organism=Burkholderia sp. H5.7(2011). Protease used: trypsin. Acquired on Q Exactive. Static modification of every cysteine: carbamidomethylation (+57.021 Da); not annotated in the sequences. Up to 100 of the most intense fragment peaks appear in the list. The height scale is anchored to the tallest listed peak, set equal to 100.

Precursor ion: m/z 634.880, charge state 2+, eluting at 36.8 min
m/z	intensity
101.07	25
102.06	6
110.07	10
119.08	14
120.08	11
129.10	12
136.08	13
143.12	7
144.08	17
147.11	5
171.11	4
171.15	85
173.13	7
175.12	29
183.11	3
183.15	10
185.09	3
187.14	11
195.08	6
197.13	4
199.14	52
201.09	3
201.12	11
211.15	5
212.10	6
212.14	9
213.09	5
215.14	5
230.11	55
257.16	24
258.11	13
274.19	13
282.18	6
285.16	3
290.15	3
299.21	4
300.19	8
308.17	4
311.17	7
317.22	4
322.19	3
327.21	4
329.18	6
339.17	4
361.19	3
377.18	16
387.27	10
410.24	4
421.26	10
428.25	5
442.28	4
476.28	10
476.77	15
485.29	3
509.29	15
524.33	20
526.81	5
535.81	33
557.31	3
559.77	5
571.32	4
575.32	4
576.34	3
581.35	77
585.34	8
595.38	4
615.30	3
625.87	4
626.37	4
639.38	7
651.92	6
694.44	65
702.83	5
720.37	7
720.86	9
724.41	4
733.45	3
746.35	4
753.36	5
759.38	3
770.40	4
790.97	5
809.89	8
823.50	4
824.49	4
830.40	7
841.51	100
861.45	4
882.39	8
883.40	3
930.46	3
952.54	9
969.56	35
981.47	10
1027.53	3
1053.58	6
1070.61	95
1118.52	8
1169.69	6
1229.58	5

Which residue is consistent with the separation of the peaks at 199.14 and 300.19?
It works out to 101.05, which fits threonine (T) (residue mass 101.05).

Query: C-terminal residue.
It is arginine (R).

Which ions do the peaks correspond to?
* 101.07 = imm. Q
* 110.07 = imm. H
* 120.08 = imm. F
* 143.12 = internal LG-CO
* 171.11 = internal LG
* 171.15 = a2
* 173.13 = internal VT-CO
* 175.12 = y1
* 183.11 = internal VT-H2O
* 199.14 = b2
* 201.12 = internal VT
* 212.10 = internal TQ-H2O
* 230.11 = internal TQ
* 257.16 = y2-NH3
* 274.19 = y2
* 282.18 = b3-H2O
* 300.19 = b3
* 308.17 = internal LGH
* 311.17 = internal VTQ-H2O
* 329.18 = internal VTQ
* 377.18 = internal TQF
* 387.27 = y3
* 410.24 = b4-H2O
* 421.26 = y7^2
* 428.25 = b4
* 476.77 = y8-NH3^2
* 485.29 = y8^2
* 524.33 = y4
* 526.81 = y9-H2O^2
* 535.81 = y9^2
* 557.31 = b5-H2O
* 575.32 = b5
* 576.34 = y10-H2O^2
* 581.35 = y5
* 585.34 = y10^2
* 625.87 = p-H2O^2
* 626.37 = p-NH3^2
* 694.44 = y6
* 824.49 = y7-NH3
* 841.51 = y7
* 952.54 = y8-NH3
* 969.56 = y8
* 1053.58 = y9-NH3
* 1070.61 = y9
* 1169.69 = y10

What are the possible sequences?
VVTQFLGHIVR 99%

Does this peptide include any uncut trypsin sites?
Missed cleavages: none.

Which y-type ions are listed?
y1, y2, y3, y4, y5, y6, y7, y8, y9 and y10.

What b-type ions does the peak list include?
b2, b3, b4 and b5.